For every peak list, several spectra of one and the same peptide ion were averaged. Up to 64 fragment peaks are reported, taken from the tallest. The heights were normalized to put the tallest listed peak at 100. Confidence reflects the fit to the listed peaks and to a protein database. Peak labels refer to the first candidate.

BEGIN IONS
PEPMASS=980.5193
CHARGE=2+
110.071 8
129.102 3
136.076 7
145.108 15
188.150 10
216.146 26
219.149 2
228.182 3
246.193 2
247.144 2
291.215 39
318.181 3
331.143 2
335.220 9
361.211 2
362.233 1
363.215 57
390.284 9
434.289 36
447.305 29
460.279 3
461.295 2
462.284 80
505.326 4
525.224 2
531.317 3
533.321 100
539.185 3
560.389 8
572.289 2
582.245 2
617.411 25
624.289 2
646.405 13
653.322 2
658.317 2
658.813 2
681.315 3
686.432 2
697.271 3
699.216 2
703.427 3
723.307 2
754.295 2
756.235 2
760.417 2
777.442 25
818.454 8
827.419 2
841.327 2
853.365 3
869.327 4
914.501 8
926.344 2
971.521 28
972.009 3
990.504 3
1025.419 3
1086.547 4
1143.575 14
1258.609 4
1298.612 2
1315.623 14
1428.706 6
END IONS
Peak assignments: 533.321: b4, 462.284: b3, 363.215: b2, 291.215: y1, 434.289: a3, 447.305: y3, 971.521: y8, 216.146: b1, 777.442: y6, 617.411: y5, 145.108: cleaved tag, 646.405: b5, 188.150: a1, 335.220: a2, 390.284: y2, 818.454: b7, 560.389: y4, 914.501: y7, 110.071: immonium H, 505.326: a4, 972.009: parent-NH3 2+, 703.427: b6, 318.181: internal FVA, 760.417: y6-NH3, 247.144: internal FV, 219.149: internal FV-CO, 331.143: internal C[Carbamidomethyl]GL
What it could be:
  [iTRAQ4plex]-AFVAIGDGNGHC[Carbamidomethyl]GLGVK[iTRAQ4plex]	very high, 99%
Modifications: an iTRAQ 4-plex tag on the N-terminus, carbamidomethylation on C12 and an iTRAQ 4-plex tag on K17
Chemical formula: C80[13C]6H138N24[15N]2O24S
Matched intensity: 82%
Cleavages seen: 15 of 16

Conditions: Material from Plasmodium falciparum was analysed. Fragmented by HCD.